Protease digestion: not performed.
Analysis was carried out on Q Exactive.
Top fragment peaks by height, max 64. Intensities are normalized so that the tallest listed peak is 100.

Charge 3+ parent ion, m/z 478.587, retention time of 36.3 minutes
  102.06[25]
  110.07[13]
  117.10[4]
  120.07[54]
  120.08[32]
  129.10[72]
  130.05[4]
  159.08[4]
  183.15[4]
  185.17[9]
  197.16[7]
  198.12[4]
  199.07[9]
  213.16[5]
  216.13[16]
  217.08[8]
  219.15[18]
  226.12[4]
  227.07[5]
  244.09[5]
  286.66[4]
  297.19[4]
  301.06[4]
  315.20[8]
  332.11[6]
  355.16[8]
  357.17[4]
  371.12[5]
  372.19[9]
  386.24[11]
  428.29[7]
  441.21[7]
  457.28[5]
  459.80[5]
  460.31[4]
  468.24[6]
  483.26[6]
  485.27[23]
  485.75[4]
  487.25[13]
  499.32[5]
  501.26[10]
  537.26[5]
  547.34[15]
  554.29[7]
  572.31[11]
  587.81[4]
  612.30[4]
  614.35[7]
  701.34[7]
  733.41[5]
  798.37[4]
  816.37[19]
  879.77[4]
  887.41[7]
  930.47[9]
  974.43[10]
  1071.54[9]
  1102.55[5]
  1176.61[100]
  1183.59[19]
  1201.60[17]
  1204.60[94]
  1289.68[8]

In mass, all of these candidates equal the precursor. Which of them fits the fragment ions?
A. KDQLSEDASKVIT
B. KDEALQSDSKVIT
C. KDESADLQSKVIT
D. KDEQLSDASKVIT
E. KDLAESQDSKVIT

A fits best.

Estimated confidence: almost certain, 99%
Peak labels: 120.07 = y1 | 460.31 = y4 | 547.34 = y5 | 733.41 = y7 | 372.19 = b3 | 485.27 = b4 | 572.31 = b5 | 286.66 = b5++ | 701.34 = b6 | 816.37 = b7 | 887.41 = b8 | 974.43 = b9 | 1102.55 = b10 | 1201.60 = b11 | 102.06 = y1-H2O | 226.12 = b2-H2O | 355.16 = b3-NH3 | 468.24 = b4-NH3 | 554.29 = b5-H2O | 798.37 = b7-H2O | 1183.59 = b11-H2O | 216.13 = a2 | 457.28 = a4 | 297.19 = internal SKV-H2O | 315.20 = internal SKV | 332.11 = internal SED | 357.17 = internal DQL | 386.24 = internal ASKV | 428.29 = internal SKVI